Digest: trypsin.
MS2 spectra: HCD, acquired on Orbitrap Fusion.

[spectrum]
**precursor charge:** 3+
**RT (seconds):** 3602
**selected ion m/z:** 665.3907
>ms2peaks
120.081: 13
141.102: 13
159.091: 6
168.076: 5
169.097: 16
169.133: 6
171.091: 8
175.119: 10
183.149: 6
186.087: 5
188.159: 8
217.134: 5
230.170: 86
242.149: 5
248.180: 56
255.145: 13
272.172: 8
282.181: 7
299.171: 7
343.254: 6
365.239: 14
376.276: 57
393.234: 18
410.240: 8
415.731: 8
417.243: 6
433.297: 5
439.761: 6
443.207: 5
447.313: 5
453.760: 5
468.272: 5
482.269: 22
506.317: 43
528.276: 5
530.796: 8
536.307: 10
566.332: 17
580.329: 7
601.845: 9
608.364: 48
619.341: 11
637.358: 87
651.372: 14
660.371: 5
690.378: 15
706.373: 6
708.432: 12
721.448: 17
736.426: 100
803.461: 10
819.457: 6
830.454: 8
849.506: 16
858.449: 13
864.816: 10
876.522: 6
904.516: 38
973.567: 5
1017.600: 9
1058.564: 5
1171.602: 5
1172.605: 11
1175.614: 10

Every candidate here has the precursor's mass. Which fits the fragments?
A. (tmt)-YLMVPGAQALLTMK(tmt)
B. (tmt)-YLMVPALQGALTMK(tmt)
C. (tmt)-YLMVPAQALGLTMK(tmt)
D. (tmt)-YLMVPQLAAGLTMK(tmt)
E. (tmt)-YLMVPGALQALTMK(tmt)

Best fit: B

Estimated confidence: 99%
Annotated peaks: 376.276 = y1 | 608.364 = y3 | 721.448 = y4 | 849.506 = y6 | 393.234 = b1 | 506.317 = b2 | 637.358 = b3 | 736.426 = b4 | 904.516 = b6 | 1017.600 = b7 | 365.239 = a1 | 708.432 = a4 | 876.522 = a6 | 141.102 = internal-PA-28 | 169.097 = internal-PA | 186.087 = internal-QG | 242.149 = internal-LQ | 282.181 = internal-PAL | 299.171 = internal-LQG | 410.240 = internal-PALQ | 230.170 = tag ion